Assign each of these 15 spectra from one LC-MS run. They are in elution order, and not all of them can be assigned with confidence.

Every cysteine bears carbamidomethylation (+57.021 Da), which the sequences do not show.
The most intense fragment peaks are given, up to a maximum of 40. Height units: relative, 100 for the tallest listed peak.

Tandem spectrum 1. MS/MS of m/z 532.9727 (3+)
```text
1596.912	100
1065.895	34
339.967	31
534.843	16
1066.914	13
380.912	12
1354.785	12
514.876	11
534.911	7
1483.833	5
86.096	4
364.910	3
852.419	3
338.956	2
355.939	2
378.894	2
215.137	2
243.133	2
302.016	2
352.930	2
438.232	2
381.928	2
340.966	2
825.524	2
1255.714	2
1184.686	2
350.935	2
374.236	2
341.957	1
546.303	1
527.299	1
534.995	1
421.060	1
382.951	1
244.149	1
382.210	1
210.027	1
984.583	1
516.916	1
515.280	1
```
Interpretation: IEVAAEKNDRKPVK (prob. 0.90)
Assigned peaks:
```text
1596.912	100 precursor
1065.895	34 unassigned
339.967	31 unassigned
534.843	16 unassigned
1066.914	13 unassigned
380.912	12 unassigned
1354.785	12 y12
514.876	11 unassigned
534.911	7 unassigned
1483.833	5 y13
86.096	4 Imm-L/I
364.910	3 unassigned
852.419	3 unassigned
338.956	2 unassigned
355.939	2 unassigned
378.894	2 unassigned
215.137	2 a2
243.133	2 b2
302.016	2 unassigned
352.930	2 unassigned
438.232	2 unassigned
381.928	2 unassigned
340.966	2 unassigned
825.524	2 unassigned
1255.714	2 y11
1184.686	2 y10
350.935	2 unassigned
374.236	2 unassigned
341.957	1 unassigned
546.303	1 unassigned
527.299	1 precursor-NH3 3+
534.995	1 unassigned
421.060	1 unassigned
382.951	1 unassigned
244.149	1 unassigned
382.210	1 unassigned
210.027	1 unassigned
984.583	1 y8
516.916	1 unassigned
515.280	1 unassigned
```

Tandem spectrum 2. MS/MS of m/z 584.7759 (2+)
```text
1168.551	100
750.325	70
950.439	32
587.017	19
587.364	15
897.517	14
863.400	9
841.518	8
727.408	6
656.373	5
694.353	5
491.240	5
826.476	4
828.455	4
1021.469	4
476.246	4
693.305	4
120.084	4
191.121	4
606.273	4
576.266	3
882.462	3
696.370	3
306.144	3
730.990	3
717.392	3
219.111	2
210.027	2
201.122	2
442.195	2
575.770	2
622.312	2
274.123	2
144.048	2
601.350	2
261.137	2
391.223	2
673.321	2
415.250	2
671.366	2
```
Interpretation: FASIGSDGGMAR (prob. 0.99)
Assigned peaks:
```text
1168.551	100 unassigned
750.325	70 y8
950.439	32 y10
587.017	19 unassigned
587.364	15 unassigned
897.517	14 unassigned
863.400	9 y9
841.518	8 unassigned
727.408	6 unassigned
656.373	5 unassigned
694.353	5 unassigned
491.240	5 y5
826.476	4 unassigned
828.455	4 unassigned
1021.469	4 y11
476.246	4 b5
693.305	4 y7
120.084	4 Imm-F
191.121	4 a2
606.273	4 y6
576.266	3 precursor-NH3 2+
882.462	3 unassigned
696.370	3 unassigned
306.144	3 b3
730.990	3 unassigned
717.392	3 unassigned
219.111	2 b2
210.027	2 unassigned
201.122	2 int. SI
442.195	2 unassigned
575.770	2 precursor-H2O 2+
622.312	2 unassigned
274.123	2 unassigned
144.048	2 unassigned
601.350	2 unassigned
261.137	2 unassigned
391.223	2 unassigned
673.321	2 unassigned
415.250	2 unassigned
671.366	2 unassigned
```

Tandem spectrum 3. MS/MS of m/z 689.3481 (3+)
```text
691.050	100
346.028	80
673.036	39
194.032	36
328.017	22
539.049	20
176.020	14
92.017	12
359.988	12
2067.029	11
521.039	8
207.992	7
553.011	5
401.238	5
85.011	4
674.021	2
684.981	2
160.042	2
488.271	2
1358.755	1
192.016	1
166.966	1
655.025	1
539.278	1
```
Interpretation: TEETDGYRAVQVTVGERR (prob. 0.60); alternatively none of these (prob. 0.40)
Assigned peaks: -

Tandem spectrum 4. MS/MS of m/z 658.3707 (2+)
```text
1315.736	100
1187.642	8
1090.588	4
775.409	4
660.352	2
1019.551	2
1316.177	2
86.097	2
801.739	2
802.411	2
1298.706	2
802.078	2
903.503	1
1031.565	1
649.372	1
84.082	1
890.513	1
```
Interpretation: KPAEELFNLVR (prob. 0.90)
Assigned peaks:
```text
1315.736	100 precursor
1187.642	8 y10
1090.588	4 y9
775.409	4 unassigned
660.352	2 unassigned
1019.551	2 y8
1316.177	2 unassigned
86.097	2 Imm-L/I
801.739	2 unassigned
802.411	2 unassigned
1298.706	2 unassigned
802.078	2 unassigned
903.503	1 unassigned
1031.565	1 unassigned
649.372	1 precursor-H2O 2+
84.082	1 Imm-K-NH3
890.513	1 y7
```

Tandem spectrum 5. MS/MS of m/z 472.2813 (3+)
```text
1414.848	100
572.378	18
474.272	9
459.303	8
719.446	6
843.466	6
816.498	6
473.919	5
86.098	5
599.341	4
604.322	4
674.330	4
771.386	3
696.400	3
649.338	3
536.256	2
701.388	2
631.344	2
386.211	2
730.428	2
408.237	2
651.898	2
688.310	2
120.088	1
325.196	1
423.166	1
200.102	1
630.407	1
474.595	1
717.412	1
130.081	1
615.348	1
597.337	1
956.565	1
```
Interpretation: LDKLEPFLAQLK (prob. 0.90)
Assigned peaks:
```text
1414.848	100 unassigned
572.378	18 y5
474.272	9 unassigned
459.303	8 unassigned
719.446	6 y6
843.466	6 b7
816.498	6 y7
473.919	5 unassigned
86.098	5 Imm-L/I
599.341	4 b5
604.322	4 unassigned
674.330	4 unassigned
771.386	3 unassigned
696.400	3 b6
649.338	3 unassigned
536.256	2 unassigned
701.388	2 unassigned
631.344	2 unassigned
386.211	2 unassigned
730.428	2 unassigned
408.237	2 unassigned
651.898	2 unassigned
688.310	2 unassigned
120.088	1 unassigned
325.196	1 unassigned
423.166	1 unassigned
200.102	1 unassigned
630.407	1 unassigned
474.595	1 unassigned
717.412	1 unassigned
130.081	1 unassigned
615.348	1 unassigned
597.337	1 unassigned
956.565	1 unassigned
```

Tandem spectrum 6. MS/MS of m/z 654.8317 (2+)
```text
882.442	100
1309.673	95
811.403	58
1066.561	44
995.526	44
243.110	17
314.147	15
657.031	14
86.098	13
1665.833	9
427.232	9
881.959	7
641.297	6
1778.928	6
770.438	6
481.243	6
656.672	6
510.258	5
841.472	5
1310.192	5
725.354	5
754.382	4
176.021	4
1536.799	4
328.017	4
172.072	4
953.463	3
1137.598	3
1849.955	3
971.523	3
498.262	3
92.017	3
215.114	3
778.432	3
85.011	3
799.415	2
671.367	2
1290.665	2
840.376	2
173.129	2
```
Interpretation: NGAAIAGLMDTFK (prob. 0.99)
Assigned peaks:
```text
882.442	100 y8
1309.673	95 unassigned
811.403	58 y7
1066.561	44 y10
995.526	44 y9
243.110	17 b3
314.147	15 b4
657.031	14 unassigned
86.098	13 Imm-L/I
1665.833	9 unassigned
427.232	9 b5
881.959	7 unassigned
641.297	6 y5
1778.928	6 unassigned
770.438	6 unassigned
481.243	6 b6-NH3
656.672	6 unassigned
510.258	5 y4
841.472	5 unassigned
1310.192	5 unassigned
725.354	5 unassigned
754.382	4 y6
176.021	4 unassigned
1536.799	4 unassigned
328.017	4 unassigned
172.072	4 b2
953.463	3 unassigned
1137.598	3 y11
1849.955	3 unassigned
971.523	3 unassigned
498.262	3 b6
92.017	3 unassigned
215.114	3 a3
778.432	3 unassigned
85.011	3 unassigned
799.415	2 b9
671.367	2 unassigned
1290.665	2 unassigned
840.376	2 unassigned
173.129	2 unassigned
```
Probably mixed in: LKGSPTSVALEDLNLKLDGSTFTGR, 4+, precursor 655.61. Ions: y7 725.354, b8 770.438, y14 1536.799, y16 1778.928

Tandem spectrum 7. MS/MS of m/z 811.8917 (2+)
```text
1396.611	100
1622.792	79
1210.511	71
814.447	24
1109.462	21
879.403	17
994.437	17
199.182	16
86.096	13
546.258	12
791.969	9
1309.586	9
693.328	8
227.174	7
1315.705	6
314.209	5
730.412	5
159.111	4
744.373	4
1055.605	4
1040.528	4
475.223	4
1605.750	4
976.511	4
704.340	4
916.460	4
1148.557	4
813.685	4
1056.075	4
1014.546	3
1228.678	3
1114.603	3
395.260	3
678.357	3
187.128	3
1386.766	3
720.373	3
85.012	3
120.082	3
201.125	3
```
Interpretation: IISVTDDWFADANR (prob. 0.50); alternatively ILSVTDDWFADANR (prob. 0.50)
The sequence fits with Ile and with Leu.
Assigned peaks (first sequence):
```text
1396.611	100 y12
1622.792	79 unassigned
1210.511	71 y10
814.447	24 unassigned
1109.462	21 y9
879.403	17 y7
994.437	17 y8
199.182	16 a2
86.096	13 Imm-L/I
546.258	12 y5
791.969	9 unassigned
1309.586	9 y11
693.328	8 y6
227.174	7 b2
1315.705	6 unassigned
314.209	5 b3
730.412	5 unassigned
159.111	4 unassigned
744.373	4 b7
1055.605	4 unassigned
1040.528	4 unassigned
475.223	4 y4
1605.750	4 unassigned
976.511	4 unassigned
704.340	4 unassigned
916.460	4 unassigned
1148.557	4 b10
813.685	4 unassigned
1056.075	4 unassigned
1014.546	3 unassigned
1228.678	3 unassigned
1114.603	3 unassigned
395.260	3 b4-H2O
678.357	3 unassigned
187.128	3 unassigned
1386.766	3 unassigned
720.373	3 unassigned
85.012	3 unassigned
120.082	3 Imm-F
201.125	3 unassigned
```

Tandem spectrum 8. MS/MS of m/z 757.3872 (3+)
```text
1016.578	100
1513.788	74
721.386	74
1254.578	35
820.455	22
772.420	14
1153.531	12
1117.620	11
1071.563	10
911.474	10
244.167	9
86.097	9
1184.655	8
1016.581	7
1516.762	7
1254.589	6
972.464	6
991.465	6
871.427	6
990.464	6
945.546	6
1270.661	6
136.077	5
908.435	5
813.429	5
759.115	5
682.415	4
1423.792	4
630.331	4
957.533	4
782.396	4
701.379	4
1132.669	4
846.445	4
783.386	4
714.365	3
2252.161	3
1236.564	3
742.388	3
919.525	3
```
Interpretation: KPQFDWSTYTPVVPTFTGAK (prob. 0.90)
Assigned peaks:
```text
1016.578	100 y10
1513.788	74 unassigned
721.386	74 y7
1254.578	35 b10
820.455	22 y8
772.420	14 unassigned
1153.531	12 b9
1117.620	11 y11
1071.563	10 unassigned
911.474	10 unassigned
244.167	9 unassigned
86.097	9 unassigned
1184.655	8 unassigned
1016.581	7 unassigned
1516.762	7 unassigned
1254.589	6 unassigned
972.464	6 b8-H2O
991.465	6 b8 isotope
871.427	6 unassigned
990.464	6 b8
945.546	6 unassigned
1270.661	6 unassigned
136.077	5 Imm-Y
908.435	5 unassigned
813.429	5 unassigned
759.115	5 unassigned
682.415	4 unassigned
1423.792	4 unassigned
630.331	4 unassigned
957.533	4 unassigned
782.396	4 unassigned
701.379	4 unassigned
1132.669	4 unassigned
846.445	4 unassigned
783.386	4 unassigned
714.365	3 unassigned
2252.161	3 unassigned
1236.564	3 b10-H2O
742.388	3 unassigned
919.525	3 y9
```

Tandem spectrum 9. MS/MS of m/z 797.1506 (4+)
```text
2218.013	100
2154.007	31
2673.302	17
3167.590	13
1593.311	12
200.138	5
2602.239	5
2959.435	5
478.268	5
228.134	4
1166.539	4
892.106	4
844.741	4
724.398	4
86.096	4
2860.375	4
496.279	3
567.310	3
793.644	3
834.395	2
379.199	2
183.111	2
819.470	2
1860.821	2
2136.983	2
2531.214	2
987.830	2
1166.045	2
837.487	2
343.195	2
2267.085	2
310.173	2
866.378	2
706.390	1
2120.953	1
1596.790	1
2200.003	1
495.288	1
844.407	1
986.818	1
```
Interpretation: QVVSVAASLIPFLEHDDANRALM(ox)GSNMQR (prob. 0.55); alternatively QVVSVAASLIPFLEHDDANRALMGSNM(ox)QR (prob. 0.35)
These differ only in where the modification sits.
Assigned peaks (first sequence):
```text
2218.013	100 y19
2154.007	31 y19-CH4SO
2673.302	17 y24
3167.590	13 unassigned
1593.311	12 unassigned
200.138	5 a2
2602.239	5 y23
2959.435	5 unassigned
478.268	5 unassigned
228.134	4 b2
1166.539	4 y20 2+ isotope
892.106	4 unassigned
844.741	4 unassigned
724.398	4 b8-H2O
86.096	4 Imm-L/I
2860.375	4 unassigned
496.279	3 b5-NH3
567.310	3 b6-NH3
793.644	3 unassigned
834.395	2 unassigned
379.199	2 unassigned
183.111	2 unassigned
819.470	2 unassigned
1860.821	2 y16
2136.983	2 unassigned
2531.214	2 y22
987.830	2 unassigned
1166.045	2 y20 2+
837.487	2 b9-H2O
343.195	2 int. AASL
2267.085	2 y20-CH4SO
310.173	2 b3-NH3
866.378	2 y15 2+
706.390	1 unassigned
2120.953	1 y18
1596.790	1 unassigned
2200.003	1 y19-H2O
495.288	1 b5-H2O
844.407	1 y22 3+
986.818	1 y27 3+
```

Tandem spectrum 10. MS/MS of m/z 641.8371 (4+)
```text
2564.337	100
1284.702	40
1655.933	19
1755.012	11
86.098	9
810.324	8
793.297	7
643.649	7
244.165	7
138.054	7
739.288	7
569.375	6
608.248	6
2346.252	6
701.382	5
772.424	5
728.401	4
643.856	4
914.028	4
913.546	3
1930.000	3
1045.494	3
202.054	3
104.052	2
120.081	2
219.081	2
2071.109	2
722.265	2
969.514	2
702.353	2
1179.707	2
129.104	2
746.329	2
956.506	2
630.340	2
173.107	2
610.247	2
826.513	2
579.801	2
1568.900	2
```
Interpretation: AM(ox)FQNMAVSLFEHELIKTTLPK (prob. 0.90)
Assigned peaks:
```text
2564.337	100 unassigned
1284.702	40 unassigned
1655.933	19 y14
1755.012	11 y15
86.098	9 Imm-L/I
810.324	8 b7
793.297	7 b7-NH3
643.649	7 unassigned
244.165	7 y2
138.054	7 unassigned
739.288	7 b6
569.375	6 unassigned
608.248	6 b5
2346.252	6 y20
701.382	5 unassigned
772.424	5 unassigned
728.401	4 unassigned
643.856	4 unassigned
914.028	4 unassigned
913.546	3 unassigned
1930.000	3 unassigned
1045.494	3 unassigned
202.054	3 unassigned
104.052	2 Imm-M
120.081	2 Imm-F
219.081	2 b2
2071.109	2 y18
722.265	2 b6-NH3
969.514	2 unassigned
702.353	2 unassigned
1179.707	2 y10
129.104	2 unassigned
746.329	2 b7-CH4SO
956.506	2 unassigned
630.340	2 unassigned
173.107	2 unassigned
610.247	2 unassigned
826.513	2 unassigned
579.801	2 unassigned
1568.900	2 y13
```

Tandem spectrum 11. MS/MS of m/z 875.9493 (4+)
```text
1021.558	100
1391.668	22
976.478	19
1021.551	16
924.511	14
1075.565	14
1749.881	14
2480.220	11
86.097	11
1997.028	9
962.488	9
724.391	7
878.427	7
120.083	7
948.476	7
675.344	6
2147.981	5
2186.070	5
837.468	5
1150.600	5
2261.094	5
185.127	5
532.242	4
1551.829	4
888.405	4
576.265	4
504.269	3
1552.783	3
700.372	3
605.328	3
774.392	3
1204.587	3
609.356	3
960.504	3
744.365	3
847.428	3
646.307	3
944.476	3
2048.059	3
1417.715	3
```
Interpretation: LAVGYTLDELSNDITGGKTPASFEPSIDYVVTK (prob. 0.90)
Assigned peaks:
```text
1021.558	100 y9
1391.668	22 b13
976.478	19 unassigned
1021.551	16 unassigned
924.511	14 y8
1075.565	14 b10
1749.881	14 unassigned
2480.220	11 b24
86.097	11 Imm-L/I
1997.028	9 y19
962.488	9 b9
724.391	7 y6
878.427	7 unassigned
120.083	7 Imm-F
948.476	7 y18 2+
675.344	6 unassigned
2147.981	5 unassigned
2186.070	5 b22-H2O
837.468	5 y7
1150.600	5 y10
2261.094	5 unassigned
185.127	5 b2
532.242	4 int. PASFE
1551.829	4 unassigned
888.405	4 unassigned
576.265	4 int. PSIDY
504.269	3 unassigned
1552.783	3 y14
700.372	3 unassigned
605.328	3 b6
774.392	3 unassigned
1204.587	3 y23-H2O 2+
609.356	3 y5
960.504	3 unassigned
744.365	3 unassigned
847.428	3 unassigned
646.307	3 unassigned
944.476	3 b9-H2O
2048.059	3 unassigned
1417.715	3 unassigned
```

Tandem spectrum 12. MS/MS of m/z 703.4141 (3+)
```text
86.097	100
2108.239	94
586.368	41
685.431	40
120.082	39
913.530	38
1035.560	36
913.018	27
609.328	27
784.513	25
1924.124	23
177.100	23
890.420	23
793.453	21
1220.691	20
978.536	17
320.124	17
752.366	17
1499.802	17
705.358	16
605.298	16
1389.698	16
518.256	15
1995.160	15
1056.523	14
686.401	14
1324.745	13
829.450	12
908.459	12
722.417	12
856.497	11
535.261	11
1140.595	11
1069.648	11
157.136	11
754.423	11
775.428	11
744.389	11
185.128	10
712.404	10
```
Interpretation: IAVNQFRLPGVEVVAQLVR (prob. 0.90)
Assigned peaks:
```text
86.097	100 Imm-L/I
2108.239	94 precursor
586.368	41 y5
685.431	40 y6
120.082	39 Imm-F
913.530	38 y8
1035.560	36 unassigned
913.018	27 y16 2+
609.328	27 unassigned
784.513	25 y7
1924.124	23 y17
177.100	23 unassigned
890.420	23 unassigned
793.453	21 unassigned
1220.691	20 unassigned
978.536	17 unassigned
320.124	17 unassigned
752.366	17 unassigned
1499.802	17 unassigned
705.358	16 unassigned
605.298	16 unassigned
1389.698	16 unassigned
518.256	15 unassigned
1995.160	15 y18
1056.523	14 unassigned
686.401	14 unassigned
1324.745	13 b12
829.450	12 unassigned
908.459	12 unassigned
722.417	12 unassigned
856.497	11 unassigned
535.261	11 unassigned
1140.595	11 unassigned
1069.648	11 y10
157.136	11 a2
754.423	11 unassigned
775.428	11 unassigned
744.389	11 unassigned
185.128	10 b2
712.404	10 b13 2+
```

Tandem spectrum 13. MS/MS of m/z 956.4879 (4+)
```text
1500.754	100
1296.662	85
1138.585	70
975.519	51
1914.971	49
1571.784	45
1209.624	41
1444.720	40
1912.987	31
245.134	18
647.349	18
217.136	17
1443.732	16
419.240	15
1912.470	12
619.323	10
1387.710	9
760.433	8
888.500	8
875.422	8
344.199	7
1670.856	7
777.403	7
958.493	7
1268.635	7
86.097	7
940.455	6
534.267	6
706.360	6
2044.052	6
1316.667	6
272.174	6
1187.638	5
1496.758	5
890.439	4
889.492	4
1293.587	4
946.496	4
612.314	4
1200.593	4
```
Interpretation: GGDVELAKDIAMHVAASNPEFLLPSEVSAEAIEREK (prob. 0.60); alternatively none of these (prob. 0.40)
Assigned peaks:
```text
1500.754	100 unassigned
1296.662	85 unassigned
1138.585	70 unassigned
975.519	51 unassigned
1914.971	49 unassigned
1571.784	45 unassigned
1209.624	41 unassigned
1444.720	40 y13
1912.987	31 unassigned
245.134	18 unassigned
647.349	18 unassigned
217.136	17 unassigned
1443.732	16 unassigned
419.240	15 unassigned
1912.470	12 unassigned
619.323	10 unassigned
1387.710	9 b27-NH3 2+
760.433	8 unassigned
888.500	8 unassigned
875.422	8 unassigned
344.199	7 unassigned
1670.856	7 unassigned
777.403	7 unassigned
958.493	7 unassigned
1268.635	7 unassigned
86.097	7 Imm-L/I
940.455	6 unassigned
534.267	6 unassigned
706.360	6 unassigned
2044.052	6 y18
1316.667	6 unassigned
272.174	6 unassigned
1187.638	5 unassigned
1496.758	5 unassigned
890.439	4 b18 2+
889.492	4 unassigned
1293.587	4 unassigned
946.496	4 unassigned
612.314	4 unassigned
1200.593	4 b12
```

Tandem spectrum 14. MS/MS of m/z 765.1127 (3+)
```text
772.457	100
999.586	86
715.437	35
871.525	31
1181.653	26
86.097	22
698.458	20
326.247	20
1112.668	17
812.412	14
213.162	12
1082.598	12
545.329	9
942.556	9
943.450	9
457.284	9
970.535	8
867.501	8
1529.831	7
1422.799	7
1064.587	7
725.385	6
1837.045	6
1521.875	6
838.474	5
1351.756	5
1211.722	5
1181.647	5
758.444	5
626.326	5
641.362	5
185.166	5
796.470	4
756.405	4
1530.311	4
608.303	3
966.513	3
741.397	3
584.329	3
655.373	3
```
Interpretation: VILMPLEASQVIGAVGGIGEIVK (prob. 0.99)
Assigned peaks:
```text
772.457	100 y8
999.586	86 y11
715.437	35 y7
871.525	31 y9
1181.653	26 b11
86.097	22 Imm-L/I
698.458	20 unassigned
326.247	20 b3
1112.668	17 y12
812.412	14 unassigned
213.162	12 b2
1082.598	12 b10
545.329	9 y5
942.556	9 y10
943.450	9 unassigned
457.284	9 b4
970.535	8 unassigned
867.501	8 b8
1529.831	7 unassigned
1422.799	7 b14
1064.587	7 b10-H2O
725.385	6 unassigned
1837.045	6 y19
1521.875	6 b15
838.474	5 unassigned
1351.756	5 b13
1211.722	5 y13
1181.647	5 unassigned
758.444	5 unassigned
626.326	5 unassigned
641.362	5 unassigned
185.166	5 a2
796.470	4 b7
756.405	4 unassigned
1530.311	4 unassigned
608.303	3 unassigned
966.513	3 unassigned
741.397	3 unassigned
584.329	3 unassigned
655.373	3 unassigned
```

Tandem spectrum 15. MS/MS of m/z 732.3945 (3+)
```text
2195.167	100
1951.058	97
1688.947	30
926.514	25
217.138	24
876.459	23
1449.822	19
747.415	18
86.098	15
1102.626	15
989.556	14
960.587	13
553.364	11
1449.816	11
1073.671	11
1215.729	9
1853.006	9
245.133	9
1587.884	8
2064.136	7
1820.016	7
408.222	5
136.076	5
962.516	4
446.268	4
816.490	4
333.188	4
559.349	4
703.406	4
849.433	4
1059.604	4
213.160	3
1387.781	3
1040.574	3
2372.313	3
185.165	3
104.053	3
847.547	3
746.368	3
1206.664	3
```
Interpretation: MLMEQLPHLLIEGMLISAR (prob. 0.99)
Assigned peaks:
```text
2195.167	100 precursor
1951.058	97 y17
1688.947	30 unassigned
926.514	25 unassigned
217.138	24 a2
876.459	23 y8
1449.822	19 y13
747.415	18 y7
86.098	15 Imm-L/I
1102.626	15 y10
989.556	14 y9
960.587	13 unassigned
553.364	11 unassigned
1449.816	11 unassigned
1073.671	11 unassigned
1215.729	9 y11
1853.006	9 unassigned
245.133	9 b2
1587.884	8 unassigned
2064.136	7 y18
1820.016	7 y16
408.222	5 unassigned
136.076	5 unassigned
962.516	4 unassigned
446.268	4 y4
816.490	4 unassigned
333.188	4 y3
559.349	4 y5
703.406	4 unassigned
849.433	4 unassigned
1059.604	4 unassigned
213.160	3 unassigned
1387.781	3 unassigned
1040.574	3 unassigned
2372.313	3 unassigned
185.165	3 unassigned
104.053	3 Imm-M
847.547	3 unassigned
746.368	3 b6
1206.664	3 unassigned
```

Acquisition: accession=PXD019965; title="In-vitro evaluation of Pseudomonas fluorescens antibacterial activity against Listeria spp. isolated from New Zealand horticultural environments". The sample comes from Pseudomonas fluorescens. The sample: material: cells; medium: BHI broth; time: 24 h growth; extract: whole-cell lysate, tryptic digest. Proteolysis: trypsin. Instrument: TripleTOF 6600.